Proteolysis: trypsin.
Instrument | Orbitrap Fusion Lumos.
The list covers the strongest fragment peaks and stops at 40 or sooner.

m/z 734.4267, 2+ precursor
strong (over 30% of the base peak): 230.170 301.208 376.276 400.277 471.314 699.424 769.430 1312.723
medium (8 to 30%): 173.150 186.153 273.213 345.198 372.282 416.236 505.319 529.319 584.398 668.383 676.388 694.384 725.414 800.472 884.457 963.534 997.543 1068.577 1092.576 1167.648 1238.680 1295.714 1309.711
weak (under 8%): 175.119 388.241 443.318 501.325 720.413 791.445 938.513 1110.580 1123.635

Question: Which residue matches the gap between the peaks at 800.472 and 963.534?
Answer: The difference is 163.062, which corresponds to tyrosine (Y), residue mass 163.063.

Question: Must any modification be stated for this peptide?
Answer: Yes. Mods: a TMT 6/10/11-plex tag on the N-terminus and a TMT 6/10/11-plex tag on K9.

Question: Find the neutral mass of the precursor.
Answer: Multiplying (m/z − 1.00728) by 2 gives a neutral mass of 1466.839 Da.

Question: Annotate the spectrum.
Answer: 376.276 (y1), 505.319 (y2), 668.383 (y3), 769.430 (y4), 884.457 (y5), 997.543 (y6), 1068.577 (y7), 1167.648 (y8), 301.208 (b1), 400.277 (b2), 471.314 (b3), 584.398 (b4), 699.424 (b5), 800.472 (b6), 963.534 (b7), 1092.576 (b8), 273.213 (a1), 372.282 (a2), 443.318 (a3), 230.170 (whole tag)

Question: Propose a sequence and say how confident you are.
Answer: (tmt)-AVALDTYEK(tmt), 0.99

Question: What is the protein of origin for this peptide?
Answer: Conserved oligomeric Golgi complex subunit 4 (COG4, A0A8C0REW2), residues 438 to 446.

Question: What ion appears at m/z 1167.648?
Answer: m/z 1167.648 is assigned as y8, that is, the last 8 residues (VALDTYEK), charge 1+.

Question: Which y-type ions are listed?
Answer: y1, y2, y3, y4, y5, y6, y7 and y8.